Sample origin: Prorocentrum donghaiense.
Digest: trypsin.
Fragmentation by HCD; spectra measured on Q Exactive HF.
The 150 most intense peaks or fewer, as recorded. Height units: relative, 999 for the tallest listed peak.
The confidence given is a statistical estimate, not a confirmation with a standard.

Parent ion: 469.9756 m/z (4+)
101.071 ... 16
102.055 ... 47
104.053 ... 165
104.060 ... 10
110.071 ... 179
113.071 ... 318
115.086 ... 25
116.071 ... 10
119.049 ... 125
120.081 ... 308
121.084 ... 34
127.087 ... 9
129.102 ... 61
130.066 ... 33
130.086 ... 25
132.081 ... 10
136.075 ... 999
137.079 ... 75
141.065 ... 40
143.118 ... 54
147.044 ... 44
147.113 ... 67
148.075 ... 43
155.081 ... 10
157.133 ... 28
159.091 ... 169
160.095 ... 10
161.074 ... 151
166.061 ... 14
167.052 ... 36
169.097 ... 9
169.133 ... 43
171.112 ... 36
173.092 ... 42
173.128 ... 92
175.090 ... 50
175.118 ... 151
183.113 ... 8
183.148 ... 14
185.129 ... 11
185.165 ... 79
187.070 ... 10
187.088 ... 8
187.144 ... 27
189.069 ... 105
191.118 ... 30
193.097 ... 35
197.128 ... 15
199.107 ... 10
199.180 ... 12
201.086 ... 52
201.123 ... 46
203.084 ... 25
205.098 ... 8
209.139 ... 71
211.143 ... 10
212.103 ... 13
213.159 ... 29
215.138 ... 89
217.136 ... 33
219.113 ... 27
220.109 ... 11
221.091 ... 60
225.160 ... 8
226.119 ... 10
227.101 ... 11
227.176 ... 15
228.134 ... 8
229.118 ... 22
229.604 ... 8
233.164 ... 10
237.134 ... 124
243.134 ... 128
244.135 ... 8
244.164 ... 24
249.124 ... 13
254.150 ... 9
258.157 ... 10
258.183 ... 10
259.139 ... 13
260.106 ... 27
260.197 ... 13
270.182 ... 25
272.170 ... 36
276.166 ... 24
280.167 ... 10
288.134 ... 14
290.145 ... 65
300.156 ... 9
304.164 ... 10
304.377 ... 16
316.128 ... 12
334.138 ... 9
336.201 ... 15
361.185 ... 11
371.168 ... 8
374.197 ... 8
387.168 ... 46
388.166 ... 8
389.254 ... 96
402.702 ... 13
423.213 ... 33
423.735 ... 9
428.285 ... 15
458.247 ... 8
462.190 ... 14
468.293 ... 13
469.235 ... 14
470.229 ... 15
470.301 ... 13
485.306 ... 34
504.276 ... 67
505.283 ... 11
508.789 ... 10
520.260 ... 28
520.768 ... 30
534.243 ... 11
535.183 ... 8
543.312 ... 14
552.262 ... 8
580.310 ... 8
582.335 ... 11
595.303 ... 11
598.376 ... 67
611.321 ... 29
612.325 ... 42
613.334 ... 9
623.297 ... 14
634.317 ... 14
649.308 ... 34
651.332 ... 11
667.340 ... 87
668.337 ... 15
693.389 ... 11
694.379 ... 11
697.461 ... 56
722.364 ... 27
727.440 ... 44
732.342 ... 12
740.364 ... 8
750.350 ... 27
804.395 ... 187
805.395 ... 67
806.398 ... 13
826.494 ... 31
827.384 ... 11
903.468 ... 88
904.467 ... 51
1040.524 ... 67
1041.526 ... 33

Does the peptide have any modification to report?
None.

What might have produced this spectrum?
YGMAEWVHVHYDITR (confidence 99%)

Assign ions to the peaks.
y1 = 175.12; y2 = 276.17; y3 = 389.25; y4 = 504.28; y5 = 667.34; y6 = 804.40; y6^2 = 402.70; y7 = 903.47; y8 = 1040.52; y8^2 = 520.77; b2 = 221.09; y2-H2O = 258.16; y2-NH3 = 259.14; b2-H2O = 203.08; a2 = 193.10; internal GM-CO = 161.07; internal AE-CO = 173.09; internal IT-CO = 187.14; internal GM = 189.07; internal IT-H2O = 197.13; internal AE = 201.09; internal DI-CO = 201.12; internal VH-CO = 209.14; internal IT = 215.14; internal DI = 229.12; internal VH = 237.13; internal GMA = 260.11; internal EW-CO = 288.13; internal EW = 316.13; internal VHV = 336.20; internal AEW = 387.17; internal WVH = 423.21; imm. E = 102.06; imm. M = 104.05; imm. H = 110.07; imm. Y = 136.08; imm. W = 159.09; imm. Y+i = 137.08; imm. W+i = 160.10; y4+i = 505.28; y6+i = 805.40; y6+2i = 806.40; y7+i = 904.47; y8+i = 1041.53

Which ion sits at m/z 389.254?
m/z 389.254 is labelled y3, which refers to the last 3 residues (ITR), charge 1+.

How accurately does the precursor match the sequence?
The calculated m/z is 469.9754, so the error is +0.3 ppm.

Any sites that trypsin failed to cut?
Missed sites: 0.